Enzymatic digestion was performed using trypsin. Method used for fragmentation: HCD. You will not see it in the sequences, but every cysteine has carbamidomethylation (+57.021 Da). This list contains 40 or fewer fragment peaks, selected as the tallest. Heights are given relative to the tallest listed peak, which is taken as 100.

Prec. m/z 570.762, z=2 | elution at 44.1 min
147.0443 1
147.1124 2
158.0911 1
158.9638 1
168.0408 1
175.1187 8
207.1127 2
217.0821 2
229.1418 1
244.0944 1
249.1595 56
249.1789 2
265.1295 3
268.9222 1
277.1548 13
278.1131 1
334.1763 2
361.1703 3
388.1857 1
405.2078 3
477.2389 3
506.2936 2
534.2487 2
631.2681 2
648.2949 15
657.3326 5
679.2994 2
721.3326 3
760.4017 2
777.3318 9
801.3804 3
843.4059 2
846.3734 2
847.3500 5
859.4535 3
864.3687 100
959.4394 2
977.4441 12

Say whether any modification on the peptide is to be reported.
None to report.

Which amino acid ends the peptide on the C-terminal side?
Arginine, symbol R.

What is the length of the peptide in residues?
Residues: 9.

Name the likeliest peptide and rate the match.
YLSENETER
Estimated confidence: 0.99
Not ruled out: none

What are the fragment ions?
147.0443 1 ?
147.1124 2 ?
158.0911 1 y1-NH3
158.9638 1 ?
168.0408 1 ?
175.1187 8 y1
207.1127 2 ?
217.0821 2 int(SE)
229.1418 1 ?
244.0944 1 int(EN)
249.1595 56 a2
249.1789 2 ?
265.1295 3 ?
268.9222 1 ?
277.1548 13 b2
278.1131 1 ?
334.1763 2 ?
361.1703 3 ?
388.1857 1 y3-NH3
405.2078 3 y3
477.2389 3 ?
506.2936 2 ?
534.2487 2 y4
631.2681 2 y5-NH3
648.2949 15 y5
657.3326 5 ?
679.2994 2 ?
721.3326 3 ?
760.4017 2 ?
777.3318 9 y6
801.3804 3 ?
843.4059 2 ?
846.3734 2 ?
847.3500 5 y7-NH3
859.4535 3 ?
864.3687 100 y7
959.4394 2 y8-H2O
977.4441 12 y8

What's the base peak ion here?
At m/z 864.3687 the ion is y7, which denotes the last 7 residues (SENETER), charge 1+.

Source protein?
Uncharacterized protein (Bd1687, Q6MME7, Bdellovibrio bacteriovorus), residues 33 to 41.

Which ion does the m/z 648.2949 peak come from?
The annotation at m/z 648.2949 is y5, which stands for the last 5 residues (NETER), charge 1+.